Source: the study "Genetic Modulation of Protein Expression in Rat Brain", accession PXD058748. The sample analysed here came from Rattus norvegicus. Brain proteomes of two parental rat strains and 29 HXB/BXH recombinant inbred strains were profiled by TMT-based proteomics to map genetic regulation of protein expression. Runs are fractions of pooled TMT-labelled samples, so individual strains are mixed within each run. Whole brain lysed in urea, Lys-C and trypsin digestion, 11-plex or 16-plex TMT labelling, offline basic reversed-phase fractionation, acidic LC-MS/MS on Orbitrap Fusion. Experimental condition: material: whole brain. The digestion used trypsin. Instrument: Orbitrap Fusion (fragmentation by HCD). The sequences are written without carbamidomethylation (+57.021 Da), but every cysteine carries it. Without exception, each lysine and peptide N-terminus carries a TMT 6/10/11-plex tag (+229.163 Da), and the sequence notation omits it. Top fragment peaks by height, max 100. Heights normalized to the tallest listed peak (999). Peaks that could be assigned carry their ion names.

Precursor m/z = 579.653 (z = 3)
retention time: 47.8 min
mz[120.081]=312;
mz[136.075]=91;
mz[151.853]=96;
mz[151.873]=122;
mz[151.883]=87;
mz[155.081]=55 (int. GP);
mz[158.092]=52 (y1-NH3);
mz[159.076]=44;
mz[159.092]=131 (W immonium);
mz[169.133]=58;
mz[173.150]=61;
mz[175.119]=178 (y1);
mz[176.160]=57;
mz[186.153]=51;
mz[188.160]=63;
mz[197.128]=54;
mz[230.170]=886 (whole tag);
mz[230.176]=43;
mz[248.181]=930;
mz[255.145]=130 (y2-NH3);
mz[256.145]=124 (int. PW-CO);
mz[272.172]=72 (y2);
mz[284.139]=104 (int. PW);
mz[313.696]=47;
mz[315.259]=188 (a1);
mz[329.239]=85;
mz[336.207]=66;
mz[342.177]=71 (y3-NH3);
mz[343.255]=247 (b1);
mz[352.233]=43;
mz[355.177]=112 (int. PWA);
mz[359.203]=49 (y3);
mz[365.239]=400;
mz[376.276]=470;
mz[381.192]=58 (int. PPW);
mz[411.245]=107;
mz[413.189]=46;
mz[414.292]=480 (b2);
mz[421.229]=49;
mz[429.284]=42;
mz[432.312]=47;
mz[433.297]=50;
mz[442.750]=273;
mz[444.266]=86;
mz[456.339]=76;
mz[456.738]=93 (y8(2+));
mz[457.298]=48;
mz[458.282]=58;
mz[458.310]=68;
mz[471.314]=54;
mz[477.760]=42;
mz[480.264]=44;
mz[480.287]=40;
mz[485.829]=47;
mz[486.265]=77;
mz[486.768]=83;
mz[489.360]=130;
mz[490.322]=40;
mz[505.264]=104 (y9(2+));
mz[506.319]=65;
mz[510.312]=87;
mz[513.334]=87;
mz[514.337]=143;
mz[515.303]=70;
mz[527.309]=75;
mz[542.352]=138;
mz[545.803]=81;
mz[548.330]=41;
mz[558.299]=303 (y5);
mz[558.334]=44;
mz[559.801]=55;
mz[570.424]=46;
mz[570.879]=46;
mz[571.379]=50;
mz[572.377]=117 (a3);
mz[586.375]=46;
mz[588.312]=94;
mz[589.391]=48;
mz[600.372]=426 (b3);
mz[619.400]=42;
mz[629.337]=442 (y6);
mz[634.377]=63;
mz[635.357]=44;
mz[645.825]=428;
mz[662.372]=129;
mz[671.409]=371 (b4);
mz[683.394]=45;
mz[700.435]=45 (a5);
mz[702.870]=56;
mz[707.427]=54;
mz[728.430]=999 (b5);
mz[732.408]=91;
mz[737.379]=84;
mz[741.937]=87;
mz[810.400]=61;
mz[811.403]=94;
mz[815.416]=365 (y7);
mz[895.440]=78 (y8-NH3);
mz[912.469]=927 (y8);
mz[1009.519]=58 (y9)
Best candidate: LAWAGPPWAAQSPR
Assignment confidence: very strong, 99%
Also possible: none found
Mods: only the fixed ones; Monoisotopic mass: 1735.9361 Da; Cleavages seen: 12 of 13; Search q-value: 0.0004; Source protein: Ral guanine nucleotide dissociation stimulator like 3 (Ralgdsl3, A0ABK0LCF5); Location: 260-273; Species: Rattus norvegicus; Observed mass: 1735.937 Da